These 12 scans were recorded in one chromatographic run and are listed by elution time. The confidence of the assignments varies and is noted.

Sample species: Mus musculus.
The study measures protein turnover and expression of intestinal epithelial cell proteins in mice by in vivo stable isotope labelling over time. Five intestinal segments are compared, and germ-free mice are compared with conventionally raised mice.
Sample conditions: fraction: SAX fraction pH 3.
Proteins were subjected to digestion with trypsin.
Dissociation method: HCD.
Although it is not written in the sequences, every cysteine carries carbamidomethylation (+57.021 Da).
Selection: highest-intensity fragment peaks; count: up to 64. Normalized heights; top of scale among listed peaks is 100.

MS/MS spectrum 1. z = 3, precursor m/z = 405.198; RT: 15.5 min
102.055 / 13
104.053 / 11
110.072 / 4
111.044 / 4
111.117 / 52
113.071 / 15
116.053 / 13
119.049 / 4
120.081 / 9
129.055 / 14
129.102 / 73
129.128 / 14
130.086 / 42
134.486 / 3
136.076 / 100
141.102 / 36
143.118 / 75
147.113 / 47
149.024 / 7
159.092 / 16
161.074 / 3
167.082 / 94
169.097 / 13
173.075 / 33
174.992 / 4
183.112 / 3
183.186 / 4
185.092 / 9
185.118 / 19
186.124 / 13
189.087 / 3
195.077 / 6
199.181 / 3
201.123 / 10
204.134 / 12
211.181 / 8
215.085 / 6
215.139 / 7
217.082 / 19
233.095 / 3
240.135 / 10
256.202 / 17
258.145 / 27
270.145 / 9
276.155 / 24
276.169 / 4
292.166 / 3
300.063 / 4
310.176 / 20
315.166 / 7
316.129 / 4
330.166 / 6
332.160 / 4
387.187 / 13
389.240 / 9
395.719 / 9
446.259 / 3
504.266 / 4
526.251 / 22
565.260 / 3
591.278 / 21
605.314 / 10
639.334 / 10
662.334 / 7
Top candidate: unknown

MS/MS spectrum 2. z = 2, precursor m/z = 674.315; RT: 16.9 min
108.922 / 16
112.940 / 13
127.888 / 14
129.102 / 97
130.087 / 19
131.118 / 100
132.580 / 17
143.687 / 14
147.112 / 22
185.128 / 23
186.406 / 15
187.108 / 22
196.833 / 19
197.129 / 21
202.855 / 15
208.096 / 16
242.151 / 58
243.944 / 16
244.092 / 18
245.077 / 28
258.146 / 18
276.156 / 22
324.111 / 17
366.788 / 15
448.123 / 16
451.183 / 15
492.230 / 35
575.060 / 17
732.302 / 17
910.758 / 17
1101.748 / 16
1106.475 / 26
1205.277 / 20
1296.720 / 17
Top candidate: LQDELQESEEK [75%] or other [25%]
Ion assignments: 129.10 y1-H2O, 130.09 y1-NH3, 147.11 y1, 242.15 b2, 258.15 y2-H2O, 276.16 y2, 492.23 y4, 732.30 y6-NH3, 1106.48 y9

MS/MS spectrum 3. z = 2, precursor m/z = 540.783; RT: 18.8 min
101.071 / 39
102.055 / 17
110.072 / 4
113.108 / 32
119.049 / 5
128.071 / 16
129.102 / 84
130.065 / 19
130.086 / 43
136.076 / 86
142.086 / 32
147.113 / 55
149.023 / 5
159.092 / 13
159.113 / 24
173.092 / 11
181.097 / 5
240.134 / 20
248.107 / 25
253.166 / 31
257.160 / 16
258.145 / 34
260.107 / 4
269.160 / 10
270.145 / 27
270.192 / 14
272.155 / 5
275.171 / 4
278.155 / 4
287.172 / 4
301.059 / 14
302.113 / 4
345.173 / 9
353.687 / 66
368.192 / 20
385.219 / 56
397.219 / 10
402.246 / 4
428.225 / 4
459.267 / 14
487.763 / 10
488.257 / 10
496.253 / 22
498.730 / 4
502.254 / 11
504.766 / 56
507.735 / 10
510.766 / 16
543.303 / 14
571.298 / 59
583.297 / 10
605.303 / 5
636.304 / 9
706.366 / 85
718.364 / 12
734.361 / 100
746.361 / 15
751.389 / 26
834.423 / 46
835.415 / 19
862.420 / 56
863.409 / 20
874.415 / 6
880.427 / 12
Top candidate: none found

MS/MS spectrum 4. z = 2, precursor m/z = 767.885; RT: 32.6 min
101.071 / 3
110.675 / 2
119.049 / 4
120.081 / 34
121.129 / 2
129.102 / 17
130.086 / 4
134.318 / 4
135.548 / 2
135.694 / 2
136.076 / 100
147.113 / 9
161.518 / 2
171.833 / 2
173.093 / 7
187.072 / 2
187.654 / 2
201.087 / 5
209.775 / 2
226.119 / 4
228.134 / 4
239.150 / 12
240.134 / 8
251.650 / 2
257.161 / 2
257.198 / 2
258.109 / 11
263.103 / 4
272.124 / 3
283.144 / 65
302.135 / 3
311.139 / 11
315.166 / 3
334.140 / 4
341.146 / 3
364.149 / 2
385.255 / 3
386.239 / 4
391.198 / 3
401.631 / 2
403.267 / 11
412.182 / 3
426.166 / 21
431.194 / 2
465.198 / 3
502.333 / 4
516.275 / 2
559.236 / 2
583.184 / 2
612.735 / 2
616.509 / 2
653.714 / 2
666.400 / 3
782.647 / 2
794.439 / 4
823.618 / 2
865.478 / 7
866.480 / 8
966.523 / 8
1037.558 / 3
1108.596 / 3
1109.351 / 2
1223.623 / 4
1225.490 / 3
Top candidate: no confident match

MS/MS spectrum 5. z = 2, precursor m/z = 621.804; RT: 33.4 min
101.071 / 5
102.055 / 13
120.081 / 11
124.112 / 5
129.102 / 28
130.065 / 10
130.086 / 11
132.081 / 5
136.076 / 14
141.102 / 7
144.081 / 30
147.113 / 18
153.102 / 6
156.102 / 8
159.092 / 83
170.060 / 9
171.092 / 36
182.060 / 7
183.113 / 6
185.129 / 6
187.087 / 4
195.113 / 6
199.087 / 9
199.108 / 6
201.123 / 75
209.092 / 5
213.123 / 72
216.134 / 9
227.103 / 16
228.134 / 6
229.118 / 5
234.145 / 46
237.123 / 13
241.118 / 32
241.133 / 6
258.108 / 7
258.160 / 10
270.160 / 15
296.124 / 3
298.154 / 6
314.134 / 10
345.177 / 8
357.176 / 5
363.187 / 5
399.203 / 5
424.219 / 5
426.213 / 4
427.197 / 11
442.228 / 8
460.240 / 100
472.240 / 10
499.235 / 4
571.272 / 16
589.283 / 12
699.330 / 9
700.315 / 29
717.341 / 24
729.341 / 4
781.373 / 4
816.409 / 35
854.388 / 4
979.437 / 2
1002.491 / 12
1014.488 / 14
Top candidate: unassigned

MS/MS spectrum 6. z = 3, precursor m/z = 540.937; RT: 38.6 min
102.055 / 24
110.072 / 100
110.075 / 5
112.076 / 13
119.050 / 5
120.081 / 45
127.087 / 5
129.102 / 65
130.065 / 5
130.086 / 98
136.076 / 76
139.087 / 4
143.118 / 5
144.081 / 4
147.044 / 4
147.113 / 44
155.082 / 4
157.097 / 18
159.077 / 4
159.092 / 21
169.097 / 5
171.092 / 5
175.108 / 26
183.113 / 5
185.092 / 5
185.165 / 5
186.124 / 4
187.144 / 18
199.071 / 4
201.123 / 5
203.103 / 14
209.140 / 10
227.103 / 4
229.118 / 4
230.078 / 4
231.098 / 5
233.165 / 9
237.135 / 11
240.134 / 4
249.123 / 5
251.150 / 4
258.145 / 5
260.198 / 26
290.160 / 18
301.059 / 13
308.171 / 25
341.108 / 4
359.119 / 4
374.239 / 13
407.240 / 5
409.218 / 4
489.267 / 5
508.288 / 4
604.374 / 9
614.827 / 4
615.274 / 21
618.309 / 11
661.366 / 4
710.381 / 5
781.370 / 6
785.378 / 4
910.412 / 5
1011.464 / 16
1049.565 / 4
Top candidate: unassigned
Seems to contain ions of: TTGLHVTEYEDNLK (3+), giving 147.11 y1, 203.10 b2, 260.20 y2, 374.24 y3, 489.27 y4, 618.31 y5, 710.38 b7, 781.37 y6, 910.41 y7, 1011.46 y8

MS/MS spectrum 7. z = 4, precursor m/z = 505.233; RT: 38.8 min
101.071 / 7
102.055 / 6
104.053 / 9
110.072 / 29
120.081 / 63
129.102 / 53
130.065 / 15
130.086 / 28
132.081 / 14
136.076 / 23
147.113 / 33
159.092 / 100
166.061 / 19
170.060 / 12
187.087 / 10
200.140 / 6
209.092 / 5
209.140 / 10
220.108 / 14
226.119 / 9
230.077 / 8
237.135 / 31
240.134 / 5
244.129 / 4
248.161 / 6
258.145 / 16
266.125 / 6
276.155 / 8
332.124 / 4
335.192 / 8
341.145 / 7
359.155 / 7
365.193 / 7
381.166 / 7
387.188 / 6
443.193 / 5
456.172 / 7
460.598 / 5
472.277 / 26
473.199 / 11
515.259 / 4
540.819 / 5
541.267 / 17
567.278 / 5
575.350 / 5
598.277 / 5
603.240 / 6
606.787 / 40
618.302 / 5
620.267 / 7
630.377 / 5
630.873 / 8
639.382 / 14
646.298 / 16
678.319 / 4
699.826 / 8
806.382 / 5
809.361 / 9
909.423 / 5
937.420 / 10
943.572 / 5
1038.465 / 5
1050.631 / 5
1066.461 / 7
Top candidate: DKDNFWMTRQEYQEK [99%]
Ion assignments: 101.07 imm. Q, 102.06 imm. E, 104.05 imm. M, 120.08 imm. F, 129.10 y1-H2O, 130.09 y1-NH3, 136.08 imm. Y, 147.11 y1, 159.09 imm. W, 226.12 b2-H2O, 230.08 internal DN, 244.13 b2, 258.15 y2-H2O, 276.16 y2, 341.15 b3-H2O, 359.16 b3, 387.19 y3-NH3, 456.17 b4-NH3, 473.20 b4, 515.26 internal TRQE, 541.27 y8²⁺, 567.28 y4, 598.28 y9-NH3²⁺, 603.24 b5-NH3, 606.79 y9²⁺, 620.27 b5, 699.83 y10²⁺

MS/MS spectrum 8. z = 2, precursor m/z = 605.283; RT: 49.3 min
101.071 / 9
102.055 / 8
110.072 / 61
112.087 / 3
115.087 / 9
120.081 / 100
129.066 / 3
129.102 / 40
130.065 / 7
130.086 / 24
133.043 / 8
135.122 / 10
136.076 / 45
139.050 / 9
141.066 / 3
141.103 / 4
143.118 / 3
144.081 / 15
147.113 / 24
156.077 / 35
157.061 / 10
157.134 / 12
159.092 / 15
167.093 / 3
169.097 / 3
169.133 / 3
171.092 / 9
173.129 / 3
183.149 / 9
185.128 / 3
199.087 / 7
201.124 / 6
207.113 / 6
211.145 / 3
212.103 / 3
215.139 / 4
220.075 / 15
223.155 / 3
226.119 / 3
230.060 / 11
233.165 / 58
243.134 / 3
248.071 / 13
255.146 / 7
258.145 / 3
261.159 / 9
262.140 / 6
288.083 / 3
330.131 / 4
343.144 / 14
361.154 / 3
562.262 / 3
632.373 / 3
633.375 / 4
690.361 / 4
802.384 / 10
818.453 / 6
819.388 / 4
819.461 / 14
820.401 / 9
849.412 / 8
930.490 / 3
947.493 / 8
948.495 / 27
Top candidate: CSISSLGSYVH [50%] or other [50%]
Ion assignments: 110.07 imm. H, 133.04 a1, 136.08 imm. Y, 156.08 y1, 220.08 a2, 230.06 b2-H2O, 248.07 b2, 255.15 y2, 258.15 internal SLG, 343.14 b3-H2O, 361.15 b3, 562.26 y5, 849.41 y8

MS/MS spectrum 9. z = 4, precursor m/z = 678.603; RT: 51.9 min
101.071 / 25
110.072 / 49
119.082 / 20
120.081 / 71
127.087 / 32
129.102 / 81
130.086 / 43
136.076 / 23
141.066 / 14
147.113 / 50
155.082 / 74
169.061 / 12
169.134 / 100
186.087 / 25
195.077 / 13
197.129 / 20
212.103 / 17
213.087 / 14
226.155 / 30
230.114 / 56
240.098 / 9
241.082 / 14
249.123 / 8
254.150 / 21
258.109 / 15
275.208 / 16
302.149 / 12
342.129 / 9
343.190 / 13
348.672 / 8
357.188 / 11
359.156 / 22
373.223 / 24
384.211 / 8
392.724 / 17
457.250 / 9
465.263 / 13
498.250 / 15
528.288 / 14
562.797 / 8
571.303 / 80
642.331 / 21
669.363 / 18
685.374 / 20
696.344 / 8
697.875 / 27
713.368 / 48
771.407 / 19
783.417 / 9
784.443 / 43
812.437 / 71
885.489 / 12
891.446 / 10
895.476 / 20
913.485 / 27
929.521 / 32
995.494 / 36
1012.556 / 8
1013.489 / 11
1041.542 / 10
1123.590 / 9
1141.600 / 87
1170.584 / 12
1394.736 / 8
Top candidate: unidentified

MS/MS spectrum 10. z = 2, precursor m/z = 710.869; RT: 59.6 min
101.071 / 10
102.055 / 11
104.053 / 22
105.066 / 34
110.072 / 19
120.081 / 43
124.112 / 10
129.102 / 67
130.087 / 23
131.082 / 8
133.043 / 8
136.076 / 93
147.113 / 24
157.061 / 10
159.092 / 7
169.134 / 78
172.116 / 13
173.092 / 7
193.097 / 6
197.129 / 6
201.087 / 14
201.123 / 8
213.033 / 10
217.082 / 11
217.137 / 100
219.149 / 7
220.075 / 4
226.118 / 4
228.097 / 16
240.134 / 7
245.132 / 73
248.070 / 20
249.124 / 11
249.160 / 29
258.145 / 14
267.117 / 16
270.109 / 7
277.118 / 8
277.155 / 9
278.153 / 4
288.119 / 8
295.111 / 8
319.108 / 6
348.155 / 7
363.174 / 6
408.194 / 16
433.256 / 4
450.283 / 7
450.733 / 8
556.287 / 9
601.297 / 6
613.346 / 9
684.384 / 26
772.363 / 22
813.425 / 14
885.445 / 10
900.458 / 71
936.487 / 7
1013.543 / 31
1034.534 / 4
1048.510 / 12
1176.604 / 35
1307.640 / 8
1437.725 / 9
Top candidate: IMYLSEAYFRK [99%]
Ion assignments: 102.06 imm. E, 104.05 imm. M, 120.08 imm. F, 129.10 y1-H2O, 130.09 y1-NH3, 136.08 imm. Y, 147.11 y1, 173.09 internal EA-CO, 201.09 internal EA, 201.12 internal LS, 217.08 internal SE, 217.14 a2, 245.13 b2, 249.16 internal YL-CO, 267.12 internal MY-CO, 270.11 internal SEA-H2O, 277.16 internal YL, 288.12 internal SEA, 295.11 internal MY, 408.19 b3, 433.26 y3-NH3, 450.28 y3, 450.73 y7²⁺, 613.35 y4, 684.38 y5, 813.43 y6, 900.46 y7, 1013.54 y8, 1176.60 y9, 1307.64 y10

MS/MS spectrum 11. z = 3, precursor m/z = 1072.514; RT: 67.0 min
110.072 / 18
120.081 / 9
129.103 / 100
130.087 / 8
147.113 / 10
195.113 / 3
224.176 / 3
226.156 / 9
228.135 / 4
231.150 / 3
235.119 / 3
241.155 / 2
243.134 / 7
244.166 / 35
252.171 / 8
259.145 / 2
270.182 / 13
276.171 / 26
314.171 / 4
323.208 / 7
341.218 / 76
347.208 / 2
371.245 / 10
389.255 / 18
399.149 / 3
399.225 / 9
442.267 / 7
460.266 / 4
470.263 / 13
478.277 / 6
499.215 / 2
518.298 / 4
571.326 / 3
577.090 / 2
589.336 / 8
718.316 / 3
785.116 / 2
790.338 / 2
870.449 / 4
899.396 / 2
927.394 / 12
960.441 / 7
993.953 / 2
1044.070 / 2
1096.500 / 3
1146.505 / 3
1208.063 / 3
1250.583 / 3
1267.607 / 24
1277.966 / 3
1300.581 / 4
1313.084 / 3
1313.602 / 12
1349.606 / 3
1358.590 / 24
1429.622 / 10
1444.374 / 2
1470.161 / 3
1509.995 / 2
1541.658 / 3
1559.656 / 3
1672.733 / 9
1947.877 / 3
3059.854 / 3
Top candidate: unassigned

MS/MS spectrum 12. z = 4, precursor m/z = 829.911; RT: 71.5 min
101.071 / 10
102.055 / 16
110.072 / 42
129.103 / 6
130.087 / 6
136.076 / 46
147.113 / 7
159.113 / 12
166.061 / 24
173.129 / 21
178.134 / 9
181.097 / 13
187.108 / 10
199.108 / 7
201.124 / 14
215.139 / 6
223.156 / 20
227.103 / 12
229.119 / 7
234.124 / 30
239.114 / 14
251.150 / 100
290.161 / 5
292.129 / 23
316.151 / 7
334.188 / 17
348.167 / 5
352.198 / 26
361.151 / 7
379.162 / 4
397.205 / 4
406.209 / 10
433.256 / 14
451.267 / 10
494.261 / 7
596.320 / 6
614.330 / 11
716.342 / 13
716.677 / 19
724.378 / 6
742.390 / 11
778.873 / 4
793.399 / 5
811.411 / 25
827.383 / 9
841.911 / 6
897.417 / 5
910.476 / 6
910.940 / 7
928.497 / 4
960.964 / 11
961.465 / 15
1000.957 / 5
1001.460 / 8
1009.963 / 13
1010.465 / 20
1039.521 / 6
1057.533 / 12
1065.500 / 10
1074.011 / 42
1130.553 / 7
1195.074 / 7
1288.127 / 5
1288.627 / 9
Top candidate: LHTVYQSVELPETHQMLRQTCRDFAEK [90%]
Ion assignments: 101.07 imm. Q, 102.06 imm. E, 110.07 imm. H, 129.10 y1-H2O, 130.09 y1-NH3, 136.08 imm. Y, 147.11 y1, 159.11 internal SV-CO, 173.13 internal TV-CO, 187.11 internal SV, 199.11 internal PE-CO, 201.12 internal TV, 223.16 a2, 227.10 internal PE, 229.12 internal VE, 239.11 internal HT, 251.15 b2, 292.13 internal YQ, 316.15 internal SVE, 334.19 b3-H2O, 352.20 b3, 361.15 internal YQS-H2O, 379.16 internal YQS, 406.21 b7-H2O²⁺, 433.26 b4-H2O, 451.27 b4, 494.26 y4, 596.32 b5-H2O, 614.33 b5, 716.34 y17³⁺, 716.68 y17³⁺+i, 724.38 b6-H2O, 742.39 b6, 811.41 b7-H2O, 841.91 y13²⁺, 910.48 b8-H2O, 928.50 b8, 960.96 y15²⁺, 961.47 y15²⁺+i, 1039.52 b9-H2O, 1057.53 b9, 1065.50 y17-NH3²⁺, 1074.01 y17²⁺, 1130.55 y18²⁺, 1195.07 y19²⁺, 1288.13 y21²⁺, 1288.63 y21²⁺+i